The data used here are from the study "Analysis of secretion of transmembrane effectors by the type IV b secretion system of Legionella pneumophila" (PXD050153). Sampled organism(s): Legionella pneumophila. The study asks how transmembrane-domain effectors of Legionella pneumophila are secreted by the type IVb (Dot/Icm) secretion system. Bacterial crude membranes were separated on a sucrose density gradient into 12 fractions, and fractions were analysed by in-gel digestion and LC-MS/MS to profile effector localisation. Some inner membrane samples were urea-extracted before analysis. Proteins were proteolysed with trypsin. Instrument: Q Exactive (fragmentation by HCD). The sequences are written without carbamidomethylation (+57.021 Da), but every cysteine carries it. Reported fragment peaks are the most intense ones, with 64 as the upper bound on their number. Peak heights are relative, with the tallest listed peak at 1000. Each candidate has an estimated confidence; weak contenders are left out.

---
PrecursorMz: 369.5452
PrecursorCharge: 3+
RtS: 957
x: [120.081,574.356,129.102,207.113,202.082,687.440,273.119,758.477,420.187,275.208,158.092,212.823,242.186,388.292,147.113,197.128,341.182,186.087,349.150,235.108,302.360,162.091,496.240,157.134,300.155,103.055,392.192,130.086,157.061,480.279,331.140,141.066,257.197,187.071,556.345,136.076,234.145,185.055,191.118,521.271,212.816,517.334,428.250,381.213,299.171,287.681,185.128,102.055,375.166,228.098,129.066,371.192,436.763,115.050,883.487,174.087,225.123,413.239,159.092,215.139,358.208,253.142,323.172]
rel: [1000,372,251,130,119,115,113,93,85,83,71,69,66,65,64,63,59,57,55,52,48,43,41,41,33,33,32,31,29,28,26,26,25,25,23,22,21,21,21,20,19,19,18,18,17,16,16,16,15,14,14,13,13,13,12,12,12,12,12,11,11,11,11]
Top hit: FSNAIGEIKK, 99%
PTMs: none
Precursor error: +0.6 ppm
Matched intensity: 82%
Backbone bonds with an ion: 9 of 9
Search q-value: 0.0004
Observed mass: 1105.614 Da
Assignments:
  102.055 imm(E)
  120.081 imm(F)
  129.102 y_1-H2O
  130.086 y_1-NH3
  147.113 y_1
  157.134 int(AI-CO)
  158.092 int(NA-CO)
  174.087 int(SN-CO)
  185.128 int(AI)
  186.087 int(NA)
  187.071 int(GE)
  202.082 int(SN)
  207.113 a_2
  235.108 b_2
  242.186 int(IK)
  257.197 y_2-H2O
  273.119 int(SNA)
  275.208 y_2
  287.681 y_5++
  299.171 int(NAI)
  300.155 int(IGE)
  331.140 b_3-H2O
  349.150 b_3
  371.192 int(AIGE)
  388.292 y_3
  392.192 a_4
  413.239 int(IGEI)
  420.187 b_4
  428.250 y_8-NH3++
  436.763 y_8++
  480.279 y_9++
  517.334 y_4
  556.345 y_5-H2O
  574.356 y_5
  687.440 y_6
  758.477 y_7